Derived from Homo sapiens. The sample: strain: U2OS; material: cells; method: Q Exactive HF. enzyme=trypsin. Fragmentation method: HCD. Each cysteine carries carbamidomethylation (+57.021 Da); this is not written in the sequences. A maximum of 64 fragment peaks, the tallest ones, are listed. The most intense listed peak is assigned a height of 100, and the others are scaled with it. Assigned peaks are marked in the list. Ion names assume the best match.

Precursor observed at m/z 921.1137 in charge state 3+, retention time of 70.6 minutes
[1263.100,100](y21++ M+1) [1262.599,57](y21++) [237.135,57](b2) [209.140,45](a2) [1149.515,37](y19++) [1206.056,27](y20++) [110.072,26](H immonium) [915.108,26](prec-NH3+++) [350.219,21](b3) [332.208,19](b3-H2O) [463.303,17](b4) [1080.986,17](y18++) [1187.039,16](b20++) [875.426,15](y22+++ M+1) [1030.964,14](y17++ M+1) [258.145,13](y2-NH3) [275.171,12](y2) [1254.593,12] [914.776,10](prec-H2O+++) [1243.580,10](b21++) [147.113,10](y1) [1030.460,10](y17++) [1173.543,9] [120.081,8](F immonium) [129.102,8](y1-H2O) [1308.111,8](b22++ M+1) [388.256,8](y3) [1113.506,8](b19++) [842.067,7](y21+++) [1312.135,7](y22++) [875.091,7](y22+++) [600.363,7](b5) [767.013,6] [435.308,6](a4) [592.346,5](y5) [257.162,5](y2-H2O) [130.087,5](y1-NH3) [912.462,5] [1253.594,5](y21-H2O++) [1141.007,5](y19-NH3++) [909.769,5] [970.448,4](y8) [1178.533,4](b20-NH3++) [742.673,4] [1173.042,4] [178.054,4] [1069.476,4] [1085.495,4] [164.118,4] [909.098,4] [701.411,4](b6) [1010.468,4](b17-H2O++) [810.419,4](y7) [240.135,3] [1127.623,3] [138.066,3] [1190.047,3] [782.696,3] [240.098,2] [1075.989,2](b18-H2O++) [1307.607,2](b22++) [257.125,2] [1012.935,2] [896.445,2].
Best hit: HVLIHTGERPFQCSQCSMGFIQK via the M+1 peak (prob. 90%)
PTMs: only the fixed ones; Chemical formula: C119H186N36O34S3; Calculated monoisotopic mass: 2759.3094 Da; Intensity explained: 88%; Bond coverage: 13 of 22; Species: Homo sapiens; Precursor neutral mass: 2760.319 Da (M+1 peak); Order not fixed by the main ion series: G7-Q15, S17-M18